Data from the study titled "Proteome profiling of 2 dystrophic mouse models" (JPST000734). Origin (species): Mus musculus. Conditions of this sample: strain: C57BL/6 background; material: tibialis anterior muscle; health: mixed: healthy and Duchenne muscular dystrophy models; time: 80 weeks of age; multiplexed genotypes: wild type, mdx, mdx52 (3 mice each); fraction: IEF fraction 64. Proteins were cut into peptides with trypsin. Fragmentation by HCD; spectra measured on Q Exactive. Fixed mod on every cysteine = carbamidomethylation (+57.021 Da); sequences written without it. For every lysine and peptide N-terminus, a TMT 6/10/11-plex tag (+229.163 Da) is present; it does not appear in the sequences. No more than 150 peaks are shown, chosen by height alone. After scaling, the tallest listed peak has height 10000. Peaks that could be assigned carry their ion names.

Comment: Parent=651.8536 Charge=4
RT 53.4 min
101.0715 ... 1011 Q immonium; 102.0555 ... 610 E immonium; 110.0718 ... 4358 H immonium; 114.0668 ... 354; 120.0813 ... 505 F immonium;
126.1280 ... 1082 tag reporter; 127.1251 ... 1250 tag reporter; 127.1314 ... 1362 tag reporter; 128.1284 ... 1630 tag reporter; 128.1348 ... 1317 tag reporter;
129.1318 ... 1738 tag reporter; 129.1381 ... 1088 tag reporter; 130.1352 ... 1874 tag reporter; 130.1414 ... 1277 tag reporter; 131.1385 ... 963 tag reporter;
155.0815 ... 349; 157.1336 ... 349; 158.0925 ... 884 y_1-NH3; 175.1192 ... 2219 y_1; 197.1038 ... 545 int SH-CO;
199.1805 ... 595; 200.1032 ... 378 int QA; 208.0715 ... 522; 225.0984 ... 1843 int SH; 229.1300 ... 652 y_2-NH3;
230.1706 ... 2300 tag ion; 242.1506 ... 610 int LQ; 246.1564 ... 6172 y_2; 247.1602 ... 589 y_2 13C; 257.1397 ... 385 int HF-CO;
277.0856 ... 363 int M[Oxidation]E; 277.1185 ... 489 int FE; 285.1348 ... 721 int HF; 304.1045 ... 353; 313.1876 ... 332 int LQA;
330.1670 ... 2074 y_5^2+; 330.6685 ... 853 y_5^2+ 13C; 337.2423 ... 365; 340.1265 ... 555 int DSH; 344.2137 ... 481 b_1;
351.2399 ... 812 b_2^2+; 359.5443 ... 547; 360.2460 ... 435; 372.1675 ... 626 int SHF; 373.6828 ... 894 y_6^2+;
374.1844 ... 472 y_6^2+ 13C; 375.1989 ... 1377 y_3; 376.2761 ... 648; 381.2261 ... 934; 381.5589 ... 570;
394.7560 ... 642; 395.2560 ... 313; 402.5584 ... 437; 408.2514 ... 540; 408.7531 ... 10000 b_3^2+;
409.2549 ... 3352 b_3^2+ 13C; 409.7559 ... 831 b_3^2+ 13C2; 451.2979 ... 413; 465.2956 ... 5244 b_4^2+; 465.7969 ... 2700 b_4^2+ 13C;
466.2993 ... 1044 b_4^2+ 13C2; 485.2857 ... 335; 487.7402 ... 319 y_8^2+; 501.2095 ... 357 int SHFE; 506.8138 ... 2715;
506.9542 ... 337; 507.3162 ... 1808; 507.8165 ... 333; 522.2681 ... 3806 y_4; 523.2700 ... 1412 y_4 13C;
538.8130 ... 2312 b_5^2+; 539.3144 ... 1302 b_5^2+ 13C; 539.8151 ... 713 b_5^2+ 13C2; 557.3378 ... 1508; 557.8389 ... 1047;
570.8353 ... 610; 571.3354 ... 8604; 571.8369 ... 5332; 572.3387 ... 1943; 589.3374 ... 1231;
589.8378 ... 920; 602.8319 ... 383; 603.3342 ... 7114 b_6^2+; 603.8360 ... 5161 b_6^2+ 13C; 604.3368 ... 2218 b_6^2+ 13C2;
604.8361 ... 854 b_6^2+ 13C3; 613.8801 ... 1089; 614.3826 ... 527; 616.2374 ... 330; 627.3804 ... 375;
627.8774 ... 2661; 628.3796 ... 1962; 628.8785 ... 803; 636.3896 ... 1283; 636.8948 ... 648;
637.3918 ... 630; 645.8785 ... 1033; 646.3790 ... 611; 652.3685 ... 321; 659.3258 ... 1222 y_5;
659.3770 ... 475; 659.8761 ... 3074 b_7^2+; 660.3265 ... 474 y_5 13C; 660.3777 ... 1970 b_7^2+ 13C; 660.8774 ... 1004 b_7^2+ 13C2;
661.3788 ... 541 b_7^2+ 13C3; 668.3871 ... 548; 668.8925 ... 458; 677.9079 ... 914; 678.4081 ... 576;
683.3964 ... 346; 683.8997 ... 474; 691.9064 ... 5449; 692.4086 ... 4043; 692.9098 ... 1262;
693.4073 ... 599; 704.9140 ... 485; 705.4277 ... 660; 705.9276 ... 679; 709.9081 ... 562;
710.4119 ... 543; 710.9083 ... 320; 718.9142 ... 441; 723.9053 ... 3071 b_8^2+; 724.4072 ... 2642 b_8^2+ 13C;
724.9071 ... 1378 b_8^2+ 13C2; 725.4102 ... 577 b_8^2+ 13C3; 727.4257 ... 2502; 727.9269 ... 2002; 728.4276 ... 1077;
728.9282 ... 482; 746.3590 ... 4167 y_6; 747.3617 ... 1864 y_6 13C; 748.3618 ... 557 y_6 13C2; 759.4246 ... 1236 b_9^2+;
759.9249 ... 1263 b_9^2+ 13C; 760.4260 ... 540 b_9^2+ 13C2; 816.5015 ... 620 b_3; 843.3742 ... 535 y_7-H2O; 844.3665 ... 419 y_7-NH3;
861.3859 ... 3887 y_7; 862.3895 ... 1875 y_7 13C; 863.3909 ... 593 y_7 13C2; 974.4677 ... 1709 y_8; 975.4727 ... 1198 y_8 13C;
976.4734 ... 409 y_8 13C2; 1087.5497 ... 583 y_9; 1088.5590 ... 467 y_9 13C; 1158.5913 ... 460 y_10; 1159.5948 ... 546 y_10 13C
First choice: NKDLM[Oxidation]ELQALIDSHFEAR (confidence 99%)
Modifications: oxidation on M5
Chemical formula: C108[13C]8H188N28[15N]2O35S
Calculated monoisotopic mass: 2603.3783 Da
Precursor mass error: +2.7 ppm
Explained intensity: 65%
Backbone bonds with an ion: 17 of 17
Observed mass: 2603.385 Da
Cleavage: one end was not made by the enzyme